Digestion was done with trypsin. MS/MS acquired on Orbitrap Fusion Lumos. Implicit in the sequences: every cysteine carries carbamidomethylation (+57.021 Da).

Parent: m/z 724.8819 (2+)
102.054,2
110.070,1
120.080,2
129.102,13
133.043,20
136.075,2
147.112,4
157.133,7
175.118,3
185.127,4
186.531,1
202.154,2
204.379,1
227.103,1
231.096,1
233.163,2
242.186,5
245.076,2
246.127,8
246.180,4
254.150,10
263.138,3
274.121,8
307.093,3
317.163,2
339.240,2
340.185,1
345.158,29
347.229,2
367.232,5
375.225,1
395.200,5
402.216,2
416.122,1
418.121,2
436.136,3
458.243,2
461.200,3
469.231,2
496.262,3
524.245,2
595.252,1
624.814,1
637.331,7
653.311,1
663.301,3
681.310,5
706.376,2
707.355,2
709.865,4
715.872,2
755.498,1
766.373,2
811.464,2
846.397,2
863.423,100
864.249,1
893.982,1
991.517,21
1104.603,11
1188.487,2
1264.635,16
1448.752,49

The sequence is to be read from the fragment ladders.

The precursor at m/z 724.8819, charge 2+, has a neutral mass of 1447.749 Da.

Take water plus a proton (19.018) as the start and read the y series from the C-terminus:
y1 175.118: +156.100 = R
y3 395.200: +220.082 = maybe G + Y; order not shown
y4 524.245: +129.045 = E
y5 637.331: +113.086 = L/I
y6 766.373: +129.042 = E
y7 863.423: +97.050 = P
y8 991.517: +128.094 = K
y9 1104.603: +113.086 = L/I
y10 1264.635: +160.032 = C(+57.02)
Last y -> MH+ (whole peptide): 184.12 = maybe A + L/I; order not shown

In the b series, reading runs from the N-terminus and begins at a proton (1.007):
b2 185.127: +184.120 = maybe A + L/I; order not shown
b3 345.158: +160.031 = C(+57.02)
b4 458.243: +113.085 = L/I

From these steps alone: (184.120 Da)CLKPELE(220.082 Da)R. I and L are not distinguished.

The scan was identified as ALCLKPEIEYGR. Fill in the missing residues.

184.120: AL, 184.121 by calculation
220.082: YG, 220.085 by calculation
Its calculated mass is 1447.749 Da, and the precursor gives 1447.749.

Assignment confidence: confident, 99%
Fragment ions: imm. E (102.054) | imm. C(cam) (133.043) | imm. Y (136.075) | a2 (157.133) | y1 (175.118) | b2 (185.127) | int. PE (227.103) | int. LK (242.186) | int. LC-CO (246.127) | int. LC (274.121) | a3 (317.163) | int. LKP (339.240) | int. PEI (340.185) | b3 (345.158) | y3 (395.200) | int. CLK (402.216) | b4 (458.243) | int. PEIE (469.231) | y8²⁺ (496.262) | y4 (524.245) | y5 (637.331) | precursor-H2O²⁺ (715.872) | y6 (766.373) | y7-NH3 (846.397) | y7 (863.423) | y8 (991.517) | y9 (1104.603) | y10 (1264.635) | precursor (1448.752)